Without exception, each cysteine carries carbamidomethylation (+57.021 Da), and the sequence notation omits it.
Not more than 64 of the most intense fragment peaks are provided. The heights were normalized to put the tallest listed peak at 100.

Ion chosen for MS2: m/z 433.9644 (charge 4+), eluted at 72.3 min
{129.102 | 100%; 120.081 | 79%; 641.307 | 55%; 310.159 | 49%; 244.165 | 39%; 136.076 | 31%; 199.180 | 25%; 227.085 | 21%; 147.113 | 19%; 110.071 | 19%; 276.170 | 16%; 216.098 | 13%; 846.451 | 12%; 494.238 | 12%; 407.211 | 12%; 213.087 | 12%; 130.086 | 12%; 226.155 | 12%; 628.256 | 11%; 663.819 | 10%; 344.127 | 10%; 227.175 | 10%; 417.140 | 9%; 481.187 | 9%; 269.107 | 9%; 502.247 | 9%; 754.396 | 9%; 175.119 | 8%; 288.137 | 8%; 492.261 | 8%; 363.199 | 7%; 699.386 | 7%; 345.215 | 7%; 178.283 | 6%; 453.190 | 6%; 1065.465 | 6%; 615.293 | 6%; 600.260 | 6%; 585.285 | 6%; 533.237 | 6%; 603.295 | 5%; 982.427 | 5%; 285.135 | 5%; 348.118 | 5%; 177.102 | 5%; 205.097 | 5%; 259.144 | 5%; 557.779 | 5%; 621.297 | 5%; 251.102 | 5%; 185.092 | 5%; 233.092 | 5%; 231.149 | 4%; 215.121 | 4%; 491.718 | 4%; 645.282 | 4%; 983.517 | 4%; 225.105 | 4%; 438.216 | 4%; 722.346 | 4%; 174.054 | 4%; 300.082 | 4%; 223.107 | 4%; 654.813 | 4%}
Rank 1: FKMPDMHFK[Biotin]TPK
ID confidence: 0.90
Molecular formula: C80H121N19O18S3
Monoisotopic mass: 1731.8299 Da
Intensity explained: 51%
Cleavages seen: 10 of 11
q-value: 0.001
Source protein: AHNAK nucleoprotein (Ahnak, E9Q616)
Protein's organism: Mus musculus
Order not shown by the fragments: F1-K2
What each peak is: 129.102 is y1-H2O | 120.081 is imm. F | 244.165 is y2 | 147.113 is y1 | 110.071 is imm. H | 276.170 is b2 | 846.451 is y5 | 407.211 is b3 | 130.086 is y1-NH3 | 226.155 is y2-H2O | 628.256 is internal PDMHF | 663.819 is y9++ | 344.127 is internal MPD | 481.187 is internal PDMH | 492.261 is y6++ | 699.386 is y4 | 345.215 is y3 | 615.293 is y8++ | 585.285 is internal FK[Biotin]T-H2O | 603.295 is internal FK[Biotin]T | 982.427 is internal PDMHFK[Biotin] | 259.144 is b2-NH3 | 557.779 is y7++ | 983.517 is y6 | 654.813 is y9-H2O++

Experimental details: The sample analysed here came from Mus musculus. Proteolysis was carried out with trypsin. Measured on LTQ Orbitrap (HCD).